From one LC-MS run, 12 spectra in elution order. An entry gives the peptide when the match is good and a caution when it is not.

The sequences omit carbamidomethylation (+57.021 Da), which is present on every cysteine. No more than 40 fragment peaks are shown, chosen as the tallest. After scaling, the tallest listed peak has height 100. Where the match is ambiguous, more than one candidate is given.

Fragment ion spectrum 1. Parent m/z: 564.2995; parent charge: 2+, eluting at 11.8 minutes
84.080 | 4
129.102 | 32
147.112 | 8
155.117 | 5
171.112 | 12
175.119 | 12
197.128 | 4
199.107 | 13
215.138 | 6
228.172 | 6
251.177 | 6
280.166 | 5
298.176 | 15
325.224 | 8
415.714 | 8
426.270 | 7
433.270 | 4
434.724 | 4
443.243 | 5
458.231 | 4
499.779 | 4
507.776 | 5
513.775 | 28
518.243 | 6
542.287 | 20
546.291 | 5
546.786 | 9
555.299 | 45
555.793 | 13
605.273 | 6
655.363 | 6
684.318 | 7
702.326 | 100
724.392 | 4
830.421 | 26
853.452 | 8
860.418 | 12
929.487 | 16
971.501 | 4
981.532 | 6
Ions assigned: 84.080 K-NH3 immonium; 129.102 y1-H2O; 147.112 y1; 171.112 a2; 197.128 internal PV; 199.107 b2; 228.172 internal VK; 280.166 b3-H2O; 298.176 b3; 325.224 internal PVK; 415.714 y8++; 426.270 b4; 513.775 y10++; 518.243 y5; 555.299 p-H2O++; 605.273 y6; 684.318 y7-H2O; 702.326 y7; 830.421 y8; 929.487 y9
Putative peptide: TPVKPSGGPCK
Probability: 0.99
Mods: only the fixed ones; Intensity explained: 71%

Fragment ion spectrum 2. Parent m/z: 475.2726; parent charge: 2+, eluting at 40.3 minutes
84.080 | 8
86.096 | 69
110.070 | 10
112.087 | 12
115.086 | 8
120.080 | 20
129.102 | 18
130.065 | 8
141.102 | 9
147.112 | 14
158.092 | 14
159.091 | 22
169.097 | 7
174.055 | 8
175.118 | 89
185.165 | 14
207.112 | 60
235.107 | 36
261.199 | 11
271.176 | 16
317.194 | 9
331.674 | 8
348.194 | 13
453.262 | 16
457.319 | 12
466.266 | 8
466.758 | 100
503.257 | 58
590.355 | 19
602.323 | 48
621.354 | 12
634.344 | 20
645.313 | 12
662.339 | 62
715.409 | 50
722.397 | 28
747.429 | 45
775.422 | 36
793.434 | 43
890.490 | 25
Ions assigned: 86.096 L/I immonium; 112.087 R-NH3 immonium; 120.080 F immonium; 158.092 y1-NH3; 159.091 W immonium; 175.118 y1; 271.176 y2-NH3; 331.674 b5++; 466.266 p-H2O++; 466.758 p-NH3++; 621.354 y4; 634.344 a5; 645.313 b5-NH3; 662.339 b5; 722.397 y5; 747.429 a6; 775.422 b6; 793.434 y6
Putative peptide: RATFWLR
Probability: 0.99
Mods: none; Intensity explained: 57%

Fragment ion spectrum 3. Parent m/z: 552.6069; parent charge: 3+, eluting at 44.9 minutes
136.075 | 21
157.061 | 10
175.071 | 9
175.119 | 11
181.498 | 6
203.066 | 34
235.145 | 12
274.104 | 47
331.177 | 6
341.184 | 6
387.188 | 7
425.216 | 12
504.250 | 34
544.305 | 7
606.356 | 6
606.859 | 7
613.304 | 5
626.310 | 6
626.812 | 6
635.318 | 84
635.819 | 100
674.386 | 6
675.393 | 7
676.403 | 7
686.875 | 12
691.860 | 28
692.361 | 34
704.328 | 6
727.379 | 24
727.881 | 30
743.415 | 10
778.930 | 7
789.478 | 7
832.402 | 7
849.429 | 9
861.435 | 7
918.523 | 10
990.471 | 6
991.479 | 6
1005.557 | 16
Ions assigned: 136.075 Y immonium; 175.071 a2; 175.119 y1; 203.066 b2; 274.104 b3; 387.188 b4; 425.216 y6++; 504.250 y8++; 626.310 y10-H2O++; 626.812 y10-H2O++ iso1; 635.318 y10++; 635.819 y10++ iso1; 691.860 y11++; 692.361 y11++ iso1; 727.379 y12++; 727.881 y12++ iso1; 832.402 y6-NH3; 849.429 y6; 990.471 y8-NH3; 991.479 y8-NH3 iso1
Putative peptide: SDALYVGTPEEYRR
Probability: 0.90
Mods: none; Intensity explained: 76%

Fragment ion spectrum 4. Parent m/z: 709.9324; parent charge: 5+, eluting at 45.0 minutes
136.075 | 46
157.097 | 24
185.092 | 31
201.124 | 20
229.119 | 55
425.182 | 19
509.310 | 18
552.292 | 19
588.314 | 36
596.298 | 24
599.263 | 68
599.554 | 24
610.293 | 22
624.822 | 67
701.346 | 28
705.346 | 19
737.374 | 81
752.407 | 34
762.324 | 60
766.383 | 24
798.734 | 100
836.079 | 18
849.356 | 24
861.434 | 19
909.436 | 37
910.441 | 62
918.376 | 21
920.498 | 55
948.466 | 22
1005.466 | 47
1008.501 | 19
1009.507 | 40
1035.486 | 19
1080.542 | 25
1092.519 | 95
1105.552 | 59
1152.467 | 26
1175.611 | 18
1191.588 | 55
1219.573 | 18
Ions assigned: 136.075 Y immonium; 157.097 internal VG; 185.092 internal PS; 201.124 y2-NH3; 425.182 b7++; 588.314 y13++; 599.263 b5; 705.346 y15-H2O++; 737.374 y22+++; 752.407 y8; 762.324 b6; 766.383 y23+++; 798.734 y24+++; 849.356 b7; 918.376 b8-H2O; 920.498 y10; 1105.552 y22++; 1152.467 b10; 1175.611 y13
Putative peptide: HFAENYSSSEPSPDTDVRVDHPSAPAPHVGGSAK
Probability: 0.90
Mods: none; Intensity explained: 51%
Apparently also in the isolation window: VEVSGSEVDETIR, 2+, precursor 710.35. Ions: 229.119 b2; 861.434 y7; 948.466 y8; 1092.519 y10; 1191.588 y11

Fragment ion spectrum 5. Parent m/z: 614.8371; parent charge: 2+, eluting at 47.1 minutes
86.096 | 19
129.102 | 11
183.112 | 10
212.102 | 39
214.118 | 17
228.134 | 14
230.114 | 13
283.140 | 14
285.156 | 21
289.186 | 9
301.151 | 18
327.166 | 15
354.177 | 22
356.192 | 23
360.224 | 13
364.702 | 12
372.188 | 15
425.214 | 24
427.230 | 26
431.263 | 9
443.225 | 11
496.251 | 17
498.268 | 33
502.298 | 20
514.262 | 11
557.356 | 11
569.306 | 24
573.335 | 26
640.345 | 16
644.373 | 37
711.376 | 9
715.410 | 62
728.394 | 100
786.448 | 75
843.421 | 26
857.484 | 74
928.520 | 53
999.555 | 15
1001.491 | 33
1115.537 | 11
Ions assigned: 212.102 b3-H2O; 230.114 b3; 786.448 y6; 999.555 y8
Putative peptide: SAARGRQAQQR
Probability: 0.60

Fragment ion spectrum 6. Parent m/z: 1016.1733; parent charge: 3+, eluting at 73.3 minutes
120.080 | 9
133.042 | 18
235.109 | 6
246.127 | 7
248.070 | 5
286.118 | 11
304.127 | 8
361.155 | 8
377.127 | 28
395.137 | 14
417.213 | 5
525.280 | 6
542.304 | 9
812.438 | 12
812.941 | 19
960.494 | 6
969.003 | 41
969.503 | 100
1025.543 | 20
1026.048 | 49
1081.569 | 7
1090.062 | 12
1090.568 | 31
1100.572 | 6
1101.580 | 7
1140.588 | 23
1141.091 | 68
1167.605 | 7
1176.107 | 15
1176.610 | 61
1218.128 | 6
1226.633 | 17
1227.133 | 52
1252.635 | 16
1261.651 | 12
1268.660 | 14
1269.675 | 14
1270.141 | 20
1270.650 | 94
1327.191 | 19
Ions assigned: 120.080 F immonium; 133.042 C(cam) immonium; 235.109 b2; 361.155 internal SCL; 377.127 b3-H2O; 395.137 b3; 525.280 y5-NH3; 542.304 y5; 812.438 y16++; 812.941 y16++ iso1; 960.494 y19-NH3++; 969.003 y19++; 1025.543 y20++; 1090.062 y21++; 1100.572 y10; 1101.580 y10 iso1; 1140.588 y22++; 1167.605 y23-NH3++; 1176.107 y23++; 1218.128 y24-NH3++; 1226.633 y24++; 1268.660 y12; 1270.141 y25++
Putative peptide: FSCLSTATELPSEAGARPAPAQVYPVNGR
Probability: 0.90
Mods: only the fixed ones; Intensity explained: 37%

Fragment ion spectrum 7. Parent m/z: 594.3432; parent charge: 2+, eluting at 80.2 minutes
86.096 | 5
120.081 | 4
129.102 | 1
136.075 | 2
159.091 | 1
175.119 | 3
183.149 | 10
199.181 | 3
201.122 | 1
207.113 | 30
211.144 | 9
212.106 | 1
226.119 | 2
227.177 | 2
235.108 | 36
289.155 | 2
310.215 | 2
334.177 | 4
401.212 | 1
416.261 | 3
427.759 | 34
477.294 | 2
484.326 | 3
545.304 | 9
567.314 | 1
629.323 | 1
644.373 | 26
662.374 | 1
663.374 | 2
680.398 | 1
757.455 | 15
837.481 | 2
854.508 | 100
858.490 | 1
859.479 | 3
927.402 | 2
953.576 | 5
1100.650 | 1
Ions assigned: 86.096 L/I immonium; 120.081 F immonium; 175.119 y1; 183.149 internal PL-CO; 207.113 a2; 211.144 internal PL; 235.108 b2; 310.215 internal VPL; 334.177 b3; 416.261 y3; 427.759 y7++; 477.294 y8++; 545.304 y4; 567.314 internal PLVEQ; 644.373 y5; 680.398 internal PLVEQL; 757.455 y6; 837.481 y7-NH3; 854.508 y7; 953.576 y8; 1100.650 y9
Putative peptide: SFVPLVEQLR
Probability: 0.99
Mods: none; Intensity explained: 92%

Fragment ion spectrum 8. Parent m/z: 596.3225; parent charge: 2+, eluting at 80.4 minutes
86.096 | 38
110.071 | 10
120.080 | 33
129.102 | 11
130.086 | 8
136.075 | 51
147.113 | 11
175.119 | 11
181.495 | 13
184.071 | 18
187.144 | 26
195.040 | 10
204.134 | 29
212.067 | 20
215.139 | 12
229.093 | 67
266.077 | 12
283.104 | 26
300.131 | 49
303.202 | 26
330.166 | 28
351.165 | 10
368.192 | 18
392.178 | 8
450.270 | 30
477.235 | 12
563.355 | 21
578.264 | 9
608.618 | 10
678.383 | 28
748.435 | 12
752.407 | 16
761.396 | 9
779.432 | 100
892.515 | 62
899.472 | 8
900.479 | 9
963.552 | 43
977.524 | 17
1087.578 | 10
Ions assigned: 86.096 L/I immonium; 120.080 F immonium; 129.102 y1-H2O; 130.086 y1-NH3; 147.113 y1; 187.144 internal LT-CO; 204.134 y2; 212.067 b2-NH3; 215.139 internal LT; 229.093 b2; 283.104 b3-NH3; 300.131 b3; 303.202 y3; 330.166 internal LTD; 450.270 y4; 477.235 internal TDLF; 563.355 y5; 678.383 y6; 779.432 y7; 892.515 y8; 963.552 y9
Putative peptide: NNALTDLFVGK
Probability: 0.99
Mods: none; Intensity explained: 72%

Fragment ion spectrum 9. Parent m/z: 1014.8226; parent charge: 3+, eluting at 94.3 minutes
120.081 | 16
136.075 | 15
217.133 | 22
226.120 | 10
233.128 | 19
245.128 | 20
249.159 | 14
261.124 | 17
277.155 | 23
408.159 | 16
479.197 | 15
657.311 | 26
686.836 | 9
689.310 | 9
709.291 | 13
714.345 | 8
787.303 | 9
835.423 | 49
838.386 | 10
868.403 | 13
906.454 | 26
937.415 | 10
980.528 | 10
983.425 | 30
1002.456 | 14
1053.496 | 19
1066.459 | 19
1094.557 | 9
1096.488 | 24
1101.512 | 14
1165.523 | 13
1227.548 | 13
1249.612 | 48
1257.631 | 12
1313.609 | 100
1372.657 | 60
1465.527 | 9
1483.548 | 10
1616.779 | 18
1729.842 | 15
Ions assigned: 120.081 F immonium; 136.075 Y immonium; 217.133 internal PF-CO; 233.128 internal PY-CO; 245.128 internal PF; 249.159 a2; 261.124 internal PY; 277.155 b2; 408.159 internal PYM(ox); 479.197 internal PYM(ox)A; 657.311 y11++; 686.836 b11++; 835.423 y7; 906.454 y8; 980.528 b8; 1053.496 y9; 1094.557 b9; 1249.612 y11-CH4SO; 1257.631 b10; 1313.609 y11; 1372.657 b11; 1616.779 b13; 1729.842 b14
Putative peptide: LYLPVHEQNYDPFIPYM(ox)APYVEEAK
Probability: 0.90
Mods: oxidation on M17; Intensity explained: 71%

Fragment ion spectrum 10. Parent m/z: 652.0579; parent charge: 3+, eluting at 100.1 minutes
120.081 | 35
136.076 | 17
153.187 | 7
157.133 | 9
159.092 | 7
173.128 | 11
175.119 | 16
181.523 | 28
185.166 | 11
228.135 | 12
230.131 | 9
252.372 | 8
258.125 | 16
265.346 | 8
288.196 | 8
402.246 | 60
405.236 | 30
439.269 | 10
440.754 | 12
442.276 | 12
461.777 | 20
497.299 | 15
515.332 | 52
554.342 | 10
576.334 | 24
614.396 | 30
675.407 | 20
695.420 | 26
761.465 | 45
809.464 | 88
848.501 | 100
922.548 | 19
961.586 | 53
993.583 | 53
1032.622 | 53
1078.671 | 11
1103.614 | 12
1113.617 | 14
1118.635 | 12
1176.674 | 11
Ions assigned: 120.081 F immonium; 175.119 y1; 228.135 internal NI; 402.246 y4; 405.236 b7++; 461.777 b8++; 497.299 b9++; 515.332 y5; 614.396 y6; 695.420 b6; 761.465 y7; 809.464 b7; 848.501 y8; 922.548 b8; 961.586 y9; 993.583 b9; 1032.622 y10; 1176.674 b11-NH3
Putative peptide: IRIPSQNIAISFVLGGIR
Probability: 0.99
Mods: none; Intensity explained: 72%

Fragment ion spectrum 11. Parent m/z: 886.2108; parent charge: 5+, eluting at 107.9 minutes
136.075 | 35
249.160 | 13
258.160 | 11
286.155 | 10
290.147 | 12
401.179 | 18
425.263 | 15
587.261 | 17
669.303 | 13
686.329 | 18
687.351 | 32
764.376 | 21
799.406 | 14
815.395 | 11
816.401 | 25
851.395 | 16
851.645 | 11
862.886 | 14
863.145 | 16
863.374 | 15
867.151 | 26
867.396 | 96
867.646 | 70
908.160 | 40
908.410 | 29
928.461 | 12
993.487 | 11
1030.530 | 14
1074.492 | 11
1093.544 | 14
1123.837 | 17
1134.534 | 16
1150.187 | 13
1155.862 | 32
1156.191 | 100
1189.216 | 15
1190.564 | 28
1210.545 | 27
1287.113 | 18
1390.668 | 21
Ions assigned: 136.075 Y immonium; 401.179 b4; 425.263 y3; 587.261 b5; 669.303 b6-NH3; 686.329 b6; 687.351 y5; 764.376 y12++; 799.406 b7; 816.401 y6; 928.461 y15++; 1030.530 y8; 1074.492 y27+++; 1155.862 y29+++; 1156.191 y29+++ iso1; 1190.564 y9; 1390.668 y11
Putative peptide: TGNQWVIYPM(ox)YDYAHGQSDSIENITHSICTLEFDLHR
Probability: 0.90
Mods: oxidation on M10; Intensity explained: 45%

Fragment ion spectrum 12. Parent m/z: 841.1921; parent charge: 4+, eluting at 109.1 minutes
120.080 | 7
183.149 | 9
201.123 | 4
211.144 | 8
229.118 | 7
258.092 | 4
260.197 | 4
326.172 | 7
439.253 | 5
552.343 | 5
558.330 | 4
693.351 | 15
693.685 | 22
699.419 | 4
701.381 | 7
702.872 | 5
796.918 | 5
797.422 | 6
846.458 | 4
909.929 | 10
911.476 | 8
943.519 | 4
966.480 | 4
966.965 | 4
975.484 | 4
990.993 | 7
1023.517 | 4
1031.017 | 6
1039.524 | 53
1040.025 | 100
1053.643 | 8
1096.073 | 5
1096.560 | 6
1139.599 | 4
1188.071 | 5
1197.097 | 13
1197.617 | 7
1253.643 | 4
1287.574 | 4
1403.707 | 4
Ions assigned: 120.080 F immonium; 201.123 a2; 229.118 b2; 260.197 y2; 326.172 b3; 439.253 b4; 552.343 b5; 558.330 internal PILFS; 693.351 y19+++; 693.685 y19+++ iso1; 699.419 b6; 701.381 y7; 796.918 y15++; 797.422 y15++ iso1; 846.458 y16++; 990.993 y18++; 1031.017 y19-NH3++; 1039.524 y19++; 1040.025 y19++ iso1; 1096.073 y20++; 1139.599 y21++; 1188.071 y22-NH3++
Putative peptide: LDPILFSALNSLPCEVTEATHRPVPTAGDLK
Probability: 0.90
Mods: only the fixed ones; Intensity explained: 72%

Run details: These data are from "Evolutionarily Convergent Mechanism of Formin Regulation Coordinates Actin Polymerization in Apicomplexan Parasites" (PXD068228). This sample is of Toxoplasma gondii ME49 origin. The digesting enzyme was trypsin. The mass spectrometer was Orbitrap Eclipse.